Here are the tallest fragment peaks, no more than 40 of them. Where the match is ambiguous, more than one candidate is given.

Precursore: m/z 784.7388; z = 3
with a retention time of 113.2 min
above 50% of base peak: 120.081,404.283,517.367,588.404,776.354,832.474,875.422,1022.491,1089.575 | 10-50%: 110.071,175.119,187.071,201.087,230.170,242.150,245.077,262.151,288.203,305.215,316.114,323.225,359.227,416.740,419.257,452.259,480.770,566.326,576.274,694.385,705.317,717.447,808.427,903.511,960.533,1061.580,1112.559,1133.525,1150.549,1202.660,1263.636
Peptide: [+304.2071]-VLAEDAGEIQFVAENAESR 0.99
Elemental formula: C95[13C]7H163N25[15N]2O36; Precursor error: +0.7 ppm; Explained intensity: 78%; Cleavages seen: 16 of 18; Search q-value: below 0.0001; Precursor neutral mass: 2351.195 Da; Order taken from the database: N15-E17
Annotation:
120.08	imm(F)
175.12	y1
187.07	DA internal
201.09	AE internal
242.15	IQ internal
245.08	ED internal
262.15	y2
305.22	tag ion
316.11	AED internal
404.28	b1
517.37	b2
576.27	y5
588.40	b3
705.32	y6
717.45	b4
776.35	y7
832.47	b5
875.42	y8
903.51	b6
960.53	b7
1022.49	y9
1061.58	a8
1089.58	b8
1133.53	y10-NH3
1150.55	y10
1202.66	b9
1263.64	y11

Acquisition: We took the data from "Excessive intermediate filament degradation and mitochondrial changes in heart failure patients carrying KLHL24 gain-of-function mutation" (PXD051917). This one is from Homo sapiens. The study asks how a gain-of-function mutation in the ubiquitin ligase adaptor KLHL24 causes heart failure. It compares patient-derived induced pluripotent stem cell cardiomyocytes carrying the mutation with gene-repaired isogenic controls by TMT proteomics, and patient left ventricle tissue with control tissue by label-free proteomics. The digesting enzyme was trypsin. Instrument: Orbitrap Exploris 480 (fragmentation by HCD).